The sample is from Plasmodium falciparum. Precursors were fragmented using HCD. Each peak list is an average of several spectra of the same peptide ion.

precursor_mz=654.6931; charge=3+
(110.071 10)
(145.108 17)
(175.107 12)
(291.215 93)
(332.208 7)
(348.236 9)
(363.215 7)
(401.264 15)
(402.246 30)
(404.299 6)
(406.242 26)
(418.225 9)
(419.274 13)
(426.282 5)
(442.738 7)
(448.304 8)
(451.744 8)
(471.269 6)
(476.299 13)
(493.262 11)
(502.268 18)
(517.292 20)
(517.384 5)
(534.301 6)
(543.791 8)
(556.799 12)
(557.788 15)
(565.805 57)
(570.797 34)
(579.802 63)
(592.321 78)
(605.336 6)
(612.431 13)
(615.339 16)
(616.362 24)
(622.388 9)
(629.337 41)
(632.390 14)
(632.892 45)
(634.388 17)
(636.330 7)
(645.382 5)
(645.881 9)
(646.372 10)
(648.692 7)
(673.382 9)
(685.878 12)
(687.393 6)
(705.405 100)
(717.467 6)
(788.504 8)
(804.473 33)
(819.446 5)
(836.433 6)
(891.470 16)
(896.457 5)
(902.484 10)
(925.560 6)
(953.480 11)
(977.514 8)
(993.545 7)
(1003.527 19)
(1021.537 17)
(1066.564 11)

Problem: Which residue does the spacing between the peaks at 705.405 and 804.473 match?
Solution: The difference is 99.068, which corresponds to valine (V), residue mass 99.068.

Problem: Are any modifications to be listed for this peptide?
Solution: Yes, modified as follows: an iTRAQ 4-plex tag on the N-terminus and an iTRAQ 4-plex tag on K15.

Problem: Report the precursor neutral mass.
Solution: 1961.057 Da, where the mass equals 3 times (m/z − 1.00728).

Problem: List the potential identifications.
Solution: [+144.1021]-RLSSSGSTTHVLWDK[+144.1021] - 0.99

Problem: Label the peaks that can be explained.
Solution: 110.071 = Imm-H; 145.108 = cleaved tag; 291.215 = y(1); 406.242 = y(2); 451.744 = b(8)-H2O 2+; 471.269 = y(6) 2+; 502.268 = b(9)-H2O 2+; 570.797 = b(10)-H2O 2+; 579.802 = b(10) 2+; 592.321 = y(3); 629.337 = b(11) 2+; 648.692 = precursor-H2O 3+; 685.878 = b(12) 2+; 687.393 = y(4)-H2O; 705.405 = y(4); 804.473 = y(5); 819.446 = b(7); 836.433 = b(14) 2+; 902.484 = b(8)-H2O; 993.545 = a(9); 1003.527 = b(9)-H2O; 1021.537 = b(9)

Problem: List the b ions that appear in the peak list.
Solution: b7, b9, b10, b11, b12 and b14.

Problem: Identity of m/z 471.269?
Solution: That's y(6) 2+ at m/z 471.269, in other words the last 6 residues (HVLWDK), charge 2+.

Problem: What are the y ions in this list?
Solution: y1, y2, y3, y4, y5 and y6.